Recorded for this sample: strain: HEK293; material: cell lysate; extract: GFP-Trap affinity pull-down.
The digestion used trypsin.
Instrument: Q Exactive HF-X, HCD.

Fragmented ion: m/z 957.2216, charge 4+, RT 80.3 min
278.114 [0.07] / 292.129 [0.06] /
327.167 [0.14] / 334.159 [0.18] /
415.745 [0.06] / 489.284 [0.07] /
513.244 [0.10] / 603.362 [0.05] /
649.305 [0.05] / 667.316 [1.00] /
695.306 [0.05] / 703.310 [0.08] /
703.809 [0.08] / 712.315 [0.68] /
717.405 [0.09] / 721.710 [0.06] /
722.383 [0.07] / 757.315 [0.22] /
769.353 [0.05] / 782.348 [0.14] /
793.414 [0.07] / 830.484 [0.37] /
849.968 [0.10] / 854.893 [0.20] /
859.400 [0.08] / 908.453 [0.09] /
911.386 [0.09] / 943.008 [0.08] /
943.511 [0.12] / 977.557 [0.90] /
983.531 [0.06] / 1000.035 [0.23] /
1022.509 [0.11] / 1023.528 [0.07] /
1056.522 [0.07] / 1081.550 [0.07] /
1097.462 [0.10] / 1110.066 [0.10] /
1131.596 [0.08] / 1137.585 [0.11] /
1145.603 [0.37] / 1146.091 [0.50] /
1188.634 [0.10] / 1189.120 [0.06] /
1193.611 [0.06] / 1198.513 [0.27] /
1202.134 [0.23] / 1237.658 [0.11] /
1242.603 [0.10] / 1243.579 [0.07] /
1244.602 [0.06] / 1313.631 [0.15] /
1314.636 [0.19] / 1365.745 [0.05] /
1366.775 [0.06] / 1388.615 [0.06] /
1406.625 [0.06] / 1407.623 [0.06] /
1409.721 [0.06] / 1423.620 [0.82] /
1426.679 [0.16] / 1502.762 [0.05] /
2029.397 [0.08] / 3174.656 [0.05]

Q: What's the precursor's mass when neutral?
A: Subtract 1.00728 from the m/z and multiply the result by 4: 3824.857 Da.

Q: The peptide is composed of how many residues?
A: Residue count: 32.

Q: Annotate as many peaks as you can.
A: 667.316 y6 | 977.557 b8 | 1423.620 y12 | 712.315 y12^2+ | 1145.603 b19^2+ | 830.484 b7 | 1198.513 y10 | 1202.134 b20^2+ | 1000.035 b16^2+ | 757.315 internal PQTWED | 334.159 y6^2+ | 327.167 internal PQT | 782.348 y7 | 943.511 b15^2+ iso1 | 1237.658 b10 | 849.968 b14^2+ | 1110.066 b18^2+ | 1097.462 y9 | 513.244 y4 | 717.405 b6 | 911.386 y8 | 703.809 y12-NH3^2+ | 703.310 y12-H2O^2+ | 943.008 b15^2+ | 722.383 internal PYKGYI | 489.284 b8^2+ | 278.114 internal NY | 1081.550 b17^2+ | 1193.611 b20-NH3^2+ | 415.745 b7^2+ | 292.129 internal YGA | 649.305 y6-H2O | 603.362 b5 | 1365.745 b11

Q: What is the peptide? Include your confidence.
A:
* LRYVANLFPYKGYIWNYGAIPQTWEDPGHNDK | high, 99%

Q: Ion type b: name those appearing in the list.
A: b5, b6, b7, b8, b10, b11, b14, b15, b16, b17, b18, b19 and b20.

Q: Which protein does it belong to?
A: Inorganic pyrophosphatase (PPA1, Q15181), residues 78 to 109.